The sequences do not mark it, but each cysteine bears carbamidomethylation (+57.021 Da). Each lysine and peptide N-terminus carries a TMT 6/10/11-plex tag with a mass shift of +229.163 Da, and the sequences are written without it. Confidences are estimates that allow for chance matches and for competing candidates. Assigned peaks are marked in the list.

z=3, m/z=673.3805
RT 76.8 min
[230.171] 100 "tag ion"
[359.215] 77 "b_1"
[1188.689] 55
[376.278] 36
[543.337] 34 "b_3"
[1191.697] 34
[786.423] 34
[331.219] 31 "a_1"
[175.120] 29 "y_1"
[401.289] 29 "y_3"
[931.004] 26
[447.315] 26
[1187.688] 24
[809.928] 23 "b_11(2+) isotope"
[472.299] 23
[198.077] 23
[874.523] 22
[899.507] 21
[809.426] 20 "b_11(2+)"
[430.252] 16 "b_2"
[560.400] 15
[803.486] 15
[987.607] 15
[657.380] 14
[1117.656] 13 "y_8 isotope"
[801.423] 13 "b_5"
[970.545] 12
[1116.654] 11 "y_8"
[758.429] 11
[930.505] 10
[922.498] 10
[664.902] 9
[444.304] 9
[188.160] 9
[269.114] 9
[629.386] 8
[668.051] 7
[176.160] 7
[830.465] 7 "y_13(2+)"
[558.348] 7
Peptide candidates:
1. EALEETGEGKDILR (0.99)
Elemental formula: C81[13C]8H150N20[15N]2O30
Error: +4.9 ppm
Protein match: Endonuclease MutS2 (mutS2, B8G0M9)
Species: Desulfitobacterium hafniense
Precursor neutral mass: 2017.120 Da

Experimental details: Material from Desulfitobacterium hafniense DCB-2 was analysed. The sample: strain: DCB-2; material: cells; extract: OFF-Gel peptide fraction; fraction: 01. The digestion used trypsin. Spectra from Orbitrap Fusion Lumos, fragmentation method HCD.